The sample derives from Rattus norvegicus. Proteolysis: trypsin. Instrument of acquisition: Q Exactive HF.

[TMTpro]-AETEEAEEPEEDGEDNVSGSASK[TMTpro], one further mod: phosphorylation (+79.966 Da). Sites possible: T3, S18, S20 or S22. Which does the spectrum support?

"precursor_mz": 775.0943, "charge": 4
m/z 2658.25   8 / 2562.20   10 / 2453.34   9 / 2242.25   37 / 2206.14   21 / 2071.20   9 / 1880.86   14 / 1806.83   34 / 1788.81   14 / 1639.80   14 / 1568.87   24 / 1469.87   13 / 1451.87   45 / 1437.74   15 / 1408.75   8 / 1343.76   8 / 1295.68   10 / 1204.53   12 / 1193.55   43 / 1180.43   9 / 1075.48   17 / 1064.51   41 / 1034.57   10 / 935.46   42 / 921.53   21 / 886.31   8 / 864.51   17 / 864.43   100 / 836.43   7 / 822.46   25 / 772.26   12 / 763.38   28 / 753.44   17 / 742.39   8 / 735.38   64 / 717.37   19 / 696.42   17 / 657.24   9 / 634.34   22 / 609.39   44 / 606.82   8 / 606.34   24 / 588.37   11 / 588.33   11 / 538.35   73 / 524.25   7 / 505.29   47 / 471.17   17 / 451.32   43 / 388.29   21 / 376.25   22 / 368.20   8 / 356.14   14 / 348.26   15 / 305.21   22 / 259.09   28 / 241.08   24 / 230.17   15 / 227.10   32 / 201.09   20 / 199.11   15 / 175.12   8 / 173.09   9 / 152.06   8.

[TMTpro]-AETEEAEEPEEDGEDNVS[Phospho]GSASK[TMTpro], with S18 as the site. With the modification on S18 there is a fit to y4 at 696.42 and y5 at 753.44; with it on S20 there is not. With the modification on S18 there is a fit to y2 at 538.35, y3 at 609.39 and y5 at 753.44; with it on S22 there is not. The modification must be on S18, not on T3, to fit b4 at 735.38, b5 at 864.43 and b8 at 1193.55.

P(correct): 0.99
Peaks accounted for:
mz,ion
173.09,int. EA-CO
199.11,int. EP-CO
201.09,int. EA
227.10,int. EP
241.08,int. EE-H2O
259.09,int. EE
305.21,cleaved tag
348.26,a1
356.14,int. EEP
376.25,b1
451.32,y1
471.17,int. PEED
505.29,b2
538.35,y2
588.33,b3-H2O
606.34,b3
609.39,y3
657.24,int. PEEDGE
696.42,y4
717.37,b4-H2O
735.38,b4
753.44,y5
822.46,y6-H3PO4
836.43,a5
864.43,b5
921.53,y7-H3PO4
935.46,b6
1064.51,b7
1193.55,b8
1806.83,y15-H3PO4